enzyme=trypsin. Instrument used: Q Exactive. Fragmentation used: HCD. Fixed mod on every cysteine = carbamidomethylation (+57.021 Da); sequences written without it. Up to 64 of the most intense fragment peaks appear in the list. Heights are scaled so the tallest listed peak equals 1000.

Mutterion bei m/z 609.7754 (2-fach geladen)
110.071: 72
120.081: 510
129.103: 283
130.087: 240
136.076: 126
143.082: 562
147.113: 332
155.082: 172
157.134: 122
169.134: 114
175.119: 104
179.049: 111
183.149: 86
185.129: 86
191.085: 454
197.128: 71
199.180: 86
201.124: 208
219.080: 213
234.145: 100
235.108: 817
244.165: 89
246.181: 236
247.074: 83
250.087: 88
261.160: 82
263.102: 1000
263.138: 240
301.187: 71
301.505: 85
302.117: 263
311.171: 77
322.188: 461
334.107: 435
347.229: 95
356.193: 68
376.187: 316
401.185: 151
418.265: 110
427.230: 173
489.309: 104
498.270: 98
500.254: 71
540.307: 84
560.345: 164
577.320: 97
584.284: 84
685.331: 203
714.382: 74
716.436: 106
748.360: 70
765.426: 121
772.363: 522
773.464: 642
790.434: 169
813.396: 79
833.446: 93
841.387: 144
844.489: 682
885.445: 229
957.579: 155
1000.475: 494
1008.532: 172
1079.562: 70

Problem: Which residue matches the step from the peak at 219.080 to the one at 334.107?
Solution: Measured gap 115.027 versus residue mass 115.027: a match to aspartate (D).

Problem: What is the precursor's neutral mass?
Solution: With 1.00728 as the proton mass, (m/z − 1.00728) × 2 = 1217.536 Da.

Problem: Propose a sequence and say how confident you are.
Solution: {"SMDLSTFDFR": 0.99}

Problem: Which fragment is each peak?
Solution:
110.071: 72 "n/a"
120.081: 510 "F immonium"
129.103: 283 "n/a"
130.087: 240 "n/a"
136.076: 126 "n/a"
143.082: 562 "n/a"
147.113: 332 "n/a"
155.082: 172 "n/a"
157.134: 122 "n/a"
169.134: 114 "n/a"
175.119: 104 "y1"
179.049: 111 "n/a"
183.149: 86 "n/a"
185.129: 86 "n/a"
191.085: 454 "a2"
197.128: 71 "n/a"
199.180: 86 "n/a"
201.124: 208 "n/a"
219.080: 213 "b2"
234.145: 100 "n/a"
235.108: 817 "n/a"
244.165: 89 "n/a"
246.181: 236 "n/a"
247.074: 83 "n/a"
250.087: 88 "n/a"
261.160: 82 "n/a"
263.102: 1000 "n/a"
263.138: 240 "n/a"
301.187: 71 "n/a"
301.505: 85 "n/a"
302.117: 263 "n/a"
311.171: 77 "n/a"
322.188: 461 "y2"
334.107: 435 "b3"
347.229: 95 "n/a"
356.193: 68 "n/a"
376.187: 316 "n/a"
401.185: 151 "n/a"
418.265: 110 "n/a"
427.230: 173 "n/a"
489.309: 104 "n/a"
498.270: 98 "n/a"
500.254: 71 "n/a"
540.307: 84 "n/a"
560.345: 164 "n/a"
577.320: 97 "n/a"
584.284: 84 "y4"
685.331: 203 "y5"
714.382: 74 "n/a"
716.436: 106 "n/a"
748.360: 70 "n/a"
765.426: 121 "n/a"
772.363: 522 "y6"
773.464: 642 "n/a"
790.434: 169 "n/a"
813.396: 79 "n/a"
833.446: 93 "n/a"
841.387: 144 "n/a"
844.489: 682 "n/a"
885.445: 229 "y7"
957.579: 155 "n/a"
1000.475: 494 "y8"
1008.532: 172 "n/a"
1079.562: 70 "n/a"

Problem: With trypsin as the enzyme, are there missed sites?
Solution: The peptide contains none.

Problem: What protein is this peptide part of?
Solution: Methyl-CpG-binding domain protein 3 (MBD3, O95983, Homo sapiens), residues 56 to 65 (other genes whose proteins hold it: 7).

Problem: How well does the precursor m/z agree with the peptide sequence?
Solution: Since the calculated m/z is 609.7766, the error works out to -2.0 ppm.

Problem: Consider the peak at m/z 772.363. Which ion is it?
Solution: Peak m/z 772.363 -> y6: the last 6 residues (STFDFR), charge 1+.